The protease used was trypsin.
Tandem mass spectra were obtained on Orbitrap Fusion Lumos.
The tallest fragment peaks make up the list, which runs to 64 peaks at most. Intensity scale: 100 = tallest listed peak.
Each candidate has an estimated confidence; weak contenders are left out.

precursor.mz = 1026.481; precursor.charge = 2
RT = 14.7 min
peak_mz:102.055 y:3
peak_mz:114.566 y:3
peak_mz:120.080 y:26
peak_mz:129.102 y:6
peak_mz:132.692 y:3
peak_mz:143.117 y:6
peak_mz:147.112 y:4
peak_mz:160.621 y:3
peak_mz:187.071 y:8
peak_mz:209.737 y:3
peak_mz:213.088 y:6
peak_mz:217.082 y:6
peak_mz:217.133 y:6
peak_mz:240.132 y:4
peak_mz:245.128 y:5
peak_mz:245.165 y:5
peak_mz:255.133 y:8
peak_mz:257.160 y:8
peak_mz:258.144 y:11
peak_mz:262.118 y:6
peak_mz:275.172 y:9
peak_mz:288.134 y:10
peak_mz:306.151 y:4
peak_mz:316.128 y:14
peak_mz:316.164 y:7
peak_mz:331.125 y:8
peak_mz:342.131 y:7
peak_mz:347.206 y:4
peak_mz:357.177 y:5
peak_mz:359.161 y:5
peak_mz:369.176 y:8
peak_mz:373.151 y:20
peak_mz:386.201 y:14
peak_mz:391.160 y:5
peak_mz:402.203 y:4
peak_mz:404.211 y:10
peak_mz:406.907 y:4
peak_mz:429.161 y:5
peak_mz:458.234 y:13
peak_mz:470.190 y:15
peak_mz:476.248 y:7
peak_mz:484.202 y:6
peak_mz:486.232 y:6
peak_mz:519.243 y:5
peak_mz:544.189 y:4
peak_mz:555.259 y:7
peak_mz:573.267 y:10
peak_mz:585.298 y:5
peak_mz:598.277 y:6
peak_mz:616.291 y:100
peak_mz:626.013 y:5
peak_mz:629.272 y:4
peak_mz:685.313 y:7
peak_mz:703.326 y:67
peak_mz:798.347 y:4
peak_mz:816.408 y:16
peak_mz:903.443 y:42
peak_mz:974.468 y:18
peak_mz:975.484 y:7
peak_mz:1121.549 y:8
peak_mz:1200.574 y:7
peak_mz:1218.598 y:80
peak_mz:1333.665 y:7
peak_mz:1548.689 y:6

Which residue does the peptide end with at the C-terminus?
The residue is lysine (K).

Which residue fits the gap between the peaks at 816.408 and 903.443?
The match is serine (S): gap 87.035, residue mass 87.032.

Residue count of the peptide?
The peptide has 19 residues.

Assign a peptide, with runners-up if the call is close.
EGFGLSENPFASLSPDEQK
Estimated confidence: 99%

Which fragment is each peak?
{"102.055": "a1", "120.080": "immonium F", "129.102": "y1-H2O", "147.112": "y1", "187.071": "b2", "213.088": "internal PD", "217.082": "internal SE", "217.133": "internal PF-CO", "245.128": "internal PF", "257.160": "y2-H2O", "258.144": "y2-NH3", "262.118": "internal GFG", "275.172": "y2", "316.128": "b3-H2O", "316.164": "internal PFA", "331.125": "internal SEN", "342.131": "internal PDE", "373.151": "b4-H2O", "386.201": "y3-H2O", "391.160": "b4", "404.211": "y3", "429.161": "internal SPDE", "470.190": "internal PDEQ", "486.232": "b5-H2O", "519.243": "y4", "573.267": "b6-H2O", "598.277": "y5-H2O", "616.291": "y5", "685.313": "y6-H2O", "703.326": "y6", "816.408": "y7", "903.443": "y8", "974.468": "y9", "1121.549": "y10", "1200.574": "y11-H2O", "1218.598": "y11", "1548.689": "y14"}

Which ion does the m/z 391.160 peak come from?
m/z 391.160 is identified as b4, representing the first 4 residues (EGFG), charge 1+.

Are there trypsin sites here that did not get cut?
There are none.

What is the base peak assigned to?
mz=616.291; ion=y5; description=the last 5 residues (PDEQK), charge 1+